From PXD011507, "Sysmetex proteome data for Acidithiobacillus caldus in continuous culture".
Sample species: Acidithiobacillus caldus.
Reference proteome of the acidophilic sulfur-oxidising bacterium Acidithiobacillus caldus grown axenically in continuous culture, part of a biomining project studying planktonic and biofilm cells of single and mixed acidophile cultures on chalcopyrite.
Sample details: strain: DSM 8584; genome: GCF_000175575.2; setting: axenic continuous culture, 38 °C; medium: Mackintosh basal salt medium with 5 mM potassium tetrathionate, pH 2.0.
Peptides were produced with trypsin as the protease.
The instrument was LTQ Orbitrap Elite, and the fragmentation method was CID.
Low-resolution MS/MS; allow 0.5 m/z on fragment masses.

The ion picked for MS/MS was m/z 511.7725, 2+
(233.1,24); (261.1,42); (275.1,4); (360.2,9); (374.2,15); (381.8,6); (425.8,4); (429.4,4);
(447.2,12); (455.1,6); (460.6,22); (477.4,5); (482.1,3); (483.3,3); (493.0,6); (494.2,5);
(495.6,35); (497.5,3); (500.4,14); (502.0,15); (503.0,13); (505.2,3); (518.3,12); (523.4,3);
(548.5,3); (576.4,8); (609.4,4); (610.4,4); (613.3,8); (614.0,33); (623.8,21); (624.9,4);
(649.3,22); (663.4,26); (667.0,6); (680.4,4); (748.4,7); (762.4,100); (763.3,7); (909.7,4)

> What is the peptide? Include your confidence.
  LFLMAGDQK 99%

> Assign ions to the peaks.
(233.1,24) a_2; (261.1,42) b_2; (275.1,4) y_2; (360.2,9) ?; (374.2,15) b_3; (381.8,6) y_7 2+; (425.8,4) ?; (429.4,4) y_4-H2O;
(447.2,12) y_4; (455.1,6) ?; (460.6,22) ?; (477.4,5) a_4; (482.1,3) ?; (483.3,3) ?; (493.0,6) ?; (494.2,5) ?;
(495.6,35) ?; (497.5,3) ?; (500.4,14) y_5-H2O; (502.0,15) ?; (503.0,13) ?; (505.2,3) b_4; (518.3,12) y_5; (523.4,3) ?;
(548.5,3) ?; (576.4,8) b_5; (609.4,4) ?; (610.4,4) ?; (613.3,8) ?; (614.0,33) ?; (623.8,21) ?; (624.9,4) ?;
(649.3,22) y_6; (663.4,26) ?; (667.0,6) ?; (680.4,4) ?; (748.4,7) b_7; (762.4,100) y_7; (763.3,7) y_7 13C; (909.7,4) ?

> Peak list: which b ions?
b2, b3, b4, b5 and b7.

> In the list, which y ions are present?
y2, y4, y5, y6 and y7.

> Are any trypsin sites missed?
No, none.

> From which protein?
fructose-bisphosphate aldolase (BAE27_13420, A0A1E7YJN3), residues 34 to 42; it is shared, with other genes numbering 1.